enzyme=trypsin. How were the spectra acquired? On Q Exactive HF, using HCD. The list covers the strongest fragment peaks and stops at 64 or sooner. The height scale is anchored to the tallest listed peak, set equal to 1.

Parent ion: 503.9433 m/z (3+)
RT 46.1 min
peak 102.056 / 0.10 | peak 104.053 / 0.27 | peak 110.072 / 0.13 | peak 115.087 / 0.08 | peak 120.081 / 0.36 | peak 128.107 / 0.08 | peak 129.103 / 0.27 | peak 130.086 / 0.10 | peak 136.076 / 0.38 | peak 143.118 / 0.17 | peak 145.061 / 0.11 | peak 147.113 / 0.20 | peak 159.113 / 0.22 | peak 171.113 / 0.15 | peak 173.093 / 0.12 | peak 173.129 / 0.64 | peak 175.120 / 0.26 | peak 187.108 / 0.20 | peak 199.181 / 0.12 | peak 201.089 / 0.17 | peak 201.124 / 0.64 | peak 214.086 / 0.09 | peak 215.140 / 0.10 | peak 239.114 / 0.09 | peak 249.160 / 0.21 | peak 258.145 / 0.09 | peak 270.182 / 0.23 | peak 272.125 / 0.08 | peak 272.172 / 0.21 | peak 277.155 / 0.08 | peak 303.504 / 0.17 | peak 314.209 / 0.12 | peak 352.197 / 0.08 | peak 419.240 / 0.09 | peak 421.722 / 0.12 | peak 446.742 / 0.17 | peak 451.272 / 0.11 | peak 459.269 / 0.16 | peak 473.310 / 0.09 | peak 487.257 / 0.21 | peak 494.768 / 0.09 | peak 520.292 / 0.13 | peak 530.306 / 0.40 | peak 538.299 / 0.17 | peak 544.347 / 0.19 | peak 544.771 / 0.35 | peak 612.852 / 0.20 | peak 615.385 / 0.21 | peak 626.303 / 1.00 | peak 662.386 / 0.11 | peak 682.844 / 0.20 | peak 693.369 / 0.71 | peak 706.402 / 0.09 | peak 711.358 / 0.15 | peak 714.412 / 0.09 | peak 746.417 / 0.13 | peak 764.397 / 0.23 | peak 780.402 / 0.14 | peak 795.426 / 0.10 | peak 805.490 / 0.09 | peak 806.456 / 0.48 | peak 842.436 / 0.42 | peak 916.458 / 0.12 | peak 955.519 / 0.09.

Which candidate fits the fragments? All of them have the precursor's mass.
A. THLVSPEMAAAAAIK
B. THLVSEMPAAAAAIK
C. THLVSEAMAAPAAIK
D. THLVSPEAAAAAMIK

It's A: THLVSPEMAAAAAIK.

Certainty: 99%
Ion assignments: y1 +K at 147.113; y5 at 473.310; y6 +A at 544.347; y7 +A at 615.385; y8 +M at 746.417; b2 +TH at 239.114; b3 +L at 352.197; b4 +V at 451.272; b5 +S at 538.299; b7 +PE at 764.397; y1-H2O at 129.103; y1-NH3 at 130.086; y3-NH3 at 314.209; b5-H2O at 520.292; imm(E) at 102.056; imm(M) at 104.053; imm(H) at 110.072